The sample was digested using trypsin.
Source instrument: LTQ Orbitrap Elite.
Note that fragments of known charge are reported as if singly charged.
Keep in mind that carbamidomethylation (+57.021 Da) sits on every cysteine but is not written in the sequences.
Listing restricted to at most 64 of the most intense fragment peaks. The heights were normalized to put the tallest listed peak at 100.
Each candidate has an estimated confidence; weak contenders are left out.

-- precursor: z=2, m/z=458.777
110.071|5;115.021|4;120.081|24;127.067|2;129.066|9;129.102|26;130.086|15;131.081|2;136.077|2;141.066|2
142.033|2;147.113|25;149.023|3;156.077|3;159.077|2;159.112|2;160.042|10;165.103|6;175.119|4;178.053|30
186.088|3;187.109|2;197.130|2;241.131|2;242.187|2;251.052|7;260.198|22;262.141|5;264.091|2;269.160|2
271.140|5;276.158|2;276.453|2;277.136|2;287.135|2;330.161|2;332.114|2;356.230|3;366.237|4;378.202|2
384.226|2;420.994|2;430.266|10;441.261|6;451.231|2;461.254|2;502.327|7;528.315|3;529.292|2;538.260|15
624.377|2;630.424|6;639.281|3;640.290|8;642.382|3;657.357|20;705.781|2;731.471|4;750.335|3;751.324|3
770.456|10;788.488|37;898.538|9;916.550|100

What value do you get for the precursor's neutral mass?
915.539 Da = 2 × (m/z − 1.00728).

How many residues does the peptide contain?
Peptide length = 8 residues.

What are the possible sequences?
QGTIKIQ(deam)K, probability 98%

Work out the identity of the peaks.
129.102 = y1-18; 130.086 = y1-17; 147.113 = y1; 186.088 = b2; 276.158 = y2; 287.135 = b3; 366.237 = y6^2+; 528.315 = b5; 624.377 = b6-17; 630.424 = y5; 731.471 = y6; 788.488 = y7; 916.550 = parent

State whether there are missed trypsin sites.
missed=1; after K5.

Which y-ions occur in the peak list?
y1, y2, y5, y6 and y7.

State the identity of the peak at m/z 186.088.
At m/z 186.088 the ion is b2, which denotes the first 2 residues (QG), charge 1+.